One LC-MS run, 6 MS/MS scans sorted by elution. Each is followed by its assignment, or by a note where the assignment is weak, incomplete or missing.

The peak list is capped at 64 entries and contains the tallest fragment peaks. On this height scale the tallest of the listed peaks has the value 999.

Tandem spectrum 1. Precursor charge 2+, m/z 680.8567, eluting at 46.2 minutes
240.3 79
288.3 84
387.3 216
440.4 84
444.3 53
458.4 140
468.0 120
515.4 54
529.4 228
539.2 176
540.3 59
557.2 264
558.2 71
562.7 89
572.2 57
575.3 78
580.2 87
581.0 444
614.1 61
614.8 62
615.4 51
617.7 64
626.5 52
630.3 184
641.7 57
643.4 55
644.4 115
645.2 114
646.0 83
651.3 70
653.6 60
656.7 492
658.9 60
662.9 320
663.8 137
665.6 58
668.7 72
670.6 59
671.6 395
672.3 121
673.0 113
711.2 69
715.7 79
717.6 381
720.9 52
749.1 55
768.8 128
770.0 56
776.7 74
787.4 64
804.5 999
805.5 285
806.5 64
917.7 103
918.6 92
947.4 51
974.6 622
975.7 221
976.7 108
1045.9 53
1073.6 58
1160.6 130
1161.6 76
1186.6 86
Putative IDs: {"AEN[Deamidated]AGLSSTAGLLR": "95%"}
Elemental formula: C56H97N17O22
Backbone bonds with an ion: 10 of 13
What each peak is: 288.3 is y2; 387.3 is b4; 440.4 is y4-H2O; 444.3 is b5; 458.4 is y4; 529.4 is y5; 539.2 is b6-H2O; 557.2 is b6; 558.2 is b6 isotope; 581.0 is y12++; 626.5 is b7-H2O; 630.3 is y6; 644.4 is b7; 671.6 is prec-H2O++; 717.6 is y7; 787.4 is y8-NH3; 804.5 is y8; 805.5 is y8 isotope; 917.7 is y9; 974.6 is y10; 975.7 is y10 isotope; 1073.6 is b12; 1160.6 is y12; 1161.6 is y12 isotope; 1186.6 is b13

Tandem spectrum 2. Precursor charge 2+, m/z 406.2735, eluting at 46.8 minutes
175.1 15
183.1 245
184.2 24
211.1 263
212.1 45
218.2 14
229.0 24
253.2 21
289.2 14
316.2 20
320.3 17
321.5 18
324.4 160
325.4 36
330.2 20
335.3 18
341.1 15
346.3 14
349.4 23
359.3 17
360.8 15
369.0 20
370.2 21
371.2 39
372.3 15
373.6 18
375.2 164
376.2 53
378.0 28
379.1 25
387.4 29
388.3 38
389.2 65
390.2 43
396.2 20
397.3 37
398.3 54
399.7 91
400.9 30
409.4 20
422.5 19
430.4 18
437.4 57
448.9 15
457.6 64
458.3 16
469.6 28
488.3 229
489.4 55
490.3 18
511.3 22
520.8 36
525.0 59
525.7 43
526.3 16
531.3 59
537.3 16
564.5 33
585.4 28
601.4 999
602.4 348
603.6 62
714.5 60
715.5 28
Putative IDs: {"PILISLR": "95%"}
Elemental formula: C38H70N10O9
Backbone bonds with an ion: 4 of 6
What each peak is: 183.1 is a2; 211.1 is b2; 324.4 is b3; 375.2 is y3; 376.2 is y3 isotope; 437.4 is b4; 488.3 is y4; 489.4 is y4 isotope; 601.4 is y5; 602.4 is y5 isotope; 714.5 is y6; 715.5 is y6 isotope

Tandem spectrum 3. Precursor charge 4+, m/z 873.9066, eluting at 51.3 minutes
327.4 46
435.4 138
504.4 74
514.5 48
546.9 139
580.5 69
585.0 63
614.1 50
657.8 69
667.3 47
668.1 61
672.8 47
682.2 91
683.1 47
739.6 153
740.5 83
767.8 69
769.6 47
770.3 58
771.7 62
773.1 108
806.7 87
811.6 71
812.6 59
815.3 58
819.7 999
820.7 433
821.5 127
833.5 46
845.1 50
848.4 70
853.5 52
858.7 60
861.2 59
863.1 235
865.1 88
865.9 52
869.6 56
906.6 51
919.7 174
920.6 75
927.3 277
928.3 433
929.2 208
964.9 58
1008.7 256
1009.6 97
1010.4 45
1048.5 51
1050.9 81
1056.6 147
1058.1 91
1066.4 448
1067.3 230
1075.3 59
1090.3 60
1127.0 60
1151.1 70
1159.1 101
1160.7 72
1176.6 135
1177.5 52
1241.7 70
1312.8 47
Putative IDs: {"LNVFKN[Deamidated]DQDTWDYTNPNLSGQGDPGSNPNKR": "35%", "LN[Deamidated]VFKNDQDTWDYTNPNLSGQGDPGSNPNKR": "35%", "LNVFKNDQ[Deamidated]DTWDYTNPNLSGQGDPGSNPNKR": "15%"}
What each peak is, assuming the first: 435.4 is y8++; 546.9 is y16+++; 682.2 is b11++; 739.6 is b12++; 773.1 is y21+++; 806.7 is y22+++; 819.7 is y16++; 927.3 is y18++; 928.3 is b15++; 1008.7 is y19++; 1066.4 is y20++; 1159.1 is y21++; 1176.6 is b10; 1177.5 is b10 isotope; 1312.8 is b23++

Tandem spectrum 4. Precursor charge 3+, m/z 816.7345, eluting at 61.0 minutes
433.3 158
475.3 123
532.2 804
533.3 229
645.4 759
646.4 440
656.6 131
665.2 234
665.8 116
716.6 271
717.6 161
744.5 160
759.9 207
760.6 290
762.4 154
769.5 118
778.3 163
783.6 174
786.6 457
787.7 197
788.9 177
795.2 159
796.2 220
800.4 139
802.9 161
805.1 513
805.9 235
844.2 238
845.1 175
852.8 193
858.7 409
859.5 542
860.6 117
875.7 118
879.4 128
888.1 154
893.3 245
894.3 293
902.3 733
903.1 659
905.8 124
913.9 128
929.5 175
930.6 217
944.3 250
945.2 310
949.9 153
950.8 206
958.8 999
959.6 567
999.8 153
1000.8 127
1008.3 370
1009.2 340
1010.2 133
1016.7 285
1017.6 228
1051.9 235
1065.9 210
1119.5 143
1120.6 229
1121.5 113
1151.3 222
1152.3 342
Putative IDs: {"N[Deamidated]GFIQSLKDDPSQSAN[Deamidated]VLGEAQK": "80%", "N[Deamidated]GFIQSLKDDPSQ[Deamidated]SANVLGEAQK": "5%", "N[Deamidated]GFIQ[Deamidated]SLKDDPSQSANVLGEAQK": "5%"}
What each peak is, assuming the first: 433.3 is b4; 475.3 is y4; 532.2 is y5; 533.3 is y5 isotope; 645.4 is y6; 716.6 is b13++; 744.5 is y7; 786.6 is b15-H2O++; 859.5 is y8; 860.6 is y8 isotope; 902.3 is b17++; 930.6 is y9; 958.8 is b18++; 1008.3 is y19++; 1119.5 is b10

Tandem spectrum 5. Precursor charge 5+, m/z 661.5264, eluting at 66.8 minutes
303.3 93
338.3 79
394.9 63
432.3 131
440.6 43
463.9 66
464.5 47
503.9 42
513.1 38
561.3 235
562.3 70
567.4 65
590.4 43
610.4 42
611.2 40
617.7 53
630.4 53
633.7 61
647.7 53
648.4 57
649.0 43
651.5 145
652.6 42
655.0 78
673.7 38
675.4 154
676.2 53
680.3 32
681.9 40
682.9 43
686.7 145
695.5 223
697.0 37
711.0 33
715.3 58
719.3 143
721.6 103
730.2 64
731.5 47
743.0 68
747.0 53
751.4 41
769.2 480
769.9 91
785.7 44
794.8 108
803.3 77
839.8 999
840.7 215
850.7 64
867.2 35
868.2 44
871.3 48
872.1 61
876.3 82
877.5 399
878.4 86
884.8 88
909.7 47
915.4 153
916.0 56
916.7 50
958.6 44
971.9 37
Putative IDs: {"ADNKFNKEQQN[Deamidated]AFYEILHLPNLNEEQR": "25%", "ADN[Deamidated]KFNKEQQNAFYEILHLPNLNEEQR": "20%", "ADNKFN[Deamidated]KEQQNAFYEILHLPNLNEEQR": "20%", "ADNKFNKEQ[Deamidated]QNAFYEILHLPNLNEEQR": "15%"}
What each peak is, assuming the first: 303.3 is y2; 432.3 is y3; 561.3 is y4; 562.3 is y4 isotope; 675.4 is y5; 676.2 is y5 isotope; 695.5 is b12++; 769.2 is b13++; 839.8 is b21+++; 877.5 is b22+++; 884.8 is y14++; 915.4 is b15++ or b23+++

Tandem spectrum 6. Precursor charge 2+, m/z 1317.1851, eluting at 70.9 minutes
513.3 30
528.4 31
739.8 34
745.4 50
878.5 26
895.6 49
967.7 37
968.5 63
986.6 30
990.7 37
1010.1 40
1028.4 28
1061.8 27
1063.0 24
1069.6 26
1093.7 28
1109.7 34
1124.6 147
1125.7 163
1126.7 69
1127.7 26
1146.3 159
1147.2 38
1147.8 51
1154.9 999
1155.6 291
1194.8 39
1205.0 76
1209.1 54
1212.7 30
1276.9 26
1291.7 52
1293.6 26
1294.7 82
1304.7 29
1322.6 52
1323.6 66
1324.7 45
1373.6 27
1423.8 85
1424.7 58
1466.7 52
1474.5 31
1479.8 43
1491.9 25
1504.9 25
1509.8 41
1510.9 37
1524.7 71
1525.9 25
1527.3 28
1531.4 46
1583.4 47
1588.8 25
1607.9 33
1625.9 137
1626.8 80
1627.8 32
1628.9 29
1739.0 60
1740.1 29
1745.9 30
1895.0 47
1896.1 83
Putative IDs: {"LIVPNSN[Deamidated]GVITTTPTPPGQYFYPR": "75%", "LIVPN[Deamidated]SNGVITTTPTPPGQYFYPR": "10%"}
What each peak is, assuming the first: 745.4 is y5; 878.5 is b9-NH3; 895.6 is b9; 990.7 is b10-H2O; 1109.7 is b11; 1124.6 is y9; 1154.9 is y21++; 1294.7 is b13-NH3; 1304.7 is y11-H2O; 1322.6 is y11; 1423.8 is y12; 1424.7 is y12 isotope; 1491.9 is b15-H2O; 1509.8 is b15; 1510.9 is b15 isotope; 1607.9 is y14-H2O; 1625.9 is y14; 1626.8 is y14 isotope; 1739.0 is y15; 1740.1 is y15 isotope; 1895.0 is y17

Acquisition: Derived from Homo sapiens. Protease used: trypsin. These are CID spectra acquired on LTQ Orbitrap Velos. The fragment scans are low resolution (about ±0.5 m/z).